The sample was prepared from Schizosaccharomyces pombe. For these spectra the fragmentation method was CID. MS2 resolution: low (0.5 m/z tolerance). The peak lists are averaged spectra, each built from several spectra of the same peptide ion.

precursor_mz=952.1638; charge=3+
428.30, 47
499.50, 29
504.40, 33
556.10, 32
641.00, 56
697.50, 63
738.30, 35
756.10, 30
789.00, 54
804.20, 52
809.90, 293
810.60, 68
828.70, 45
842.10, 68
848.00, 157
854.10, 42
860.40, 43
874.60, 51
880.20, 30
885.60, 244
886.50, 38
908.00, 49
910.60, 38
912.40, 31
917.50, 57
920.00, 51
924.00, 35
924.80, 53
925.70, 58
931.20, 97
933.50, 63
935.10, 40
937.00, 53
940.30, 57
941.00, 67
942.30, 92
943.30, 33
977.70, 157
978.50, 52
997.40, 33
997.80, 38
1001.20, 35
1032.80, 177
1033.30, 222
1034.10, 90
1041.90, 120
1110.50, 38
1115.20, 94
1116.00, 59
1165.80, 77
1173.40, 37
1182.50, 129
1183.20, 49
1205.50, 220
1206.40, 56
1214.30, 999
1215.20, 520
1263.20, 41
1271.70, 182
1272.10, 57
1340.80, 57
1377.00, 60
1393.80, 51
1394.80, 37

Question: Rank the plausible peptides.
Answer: LSLNPTFQALNM(+15.99)DLGLLHENITLDR [confident, 99%]

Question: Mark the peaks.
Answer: 504.40 is y4 | 860.40 is y7 | 997.40 is y8 | 1393.80 is y12 | 697.50 is y12 2+ | 942.30 is y16 2+ | 977.70 is y17 2+ | 1041.90 is y18 2+ | 1115.20 is y19 2+ | 1165.80 is y20 2+ | 1214.30 is y21 2+ | 809.90 is y21 3+ | 848.00 is y22 3+ | 428.30 is b4 | 1340.80 is b24 2+ | 1032.80 is y18-H2O 2+ | 1182.50 is b11-NH3 | 885.60 is y15 2+ or y23 3+ | 1394.80 is y12 isotope

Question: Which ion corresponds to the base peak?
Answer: Peak at m/z 1214.30, assigned y21 2+: the last 21 residues (PTFQALNMDLGLLHENITLDR), charge 2+.

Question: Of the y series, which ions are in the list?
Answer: y4, y7, y8, y12, y16, y17, y18, y19, y20, y21 and y22.

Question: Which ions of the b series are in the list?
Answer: b4 and b24.

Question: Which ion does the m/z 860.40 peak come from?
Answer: m/z 860.40 represents y7, namely the last 7 residues (ENITLDR), charge 1+.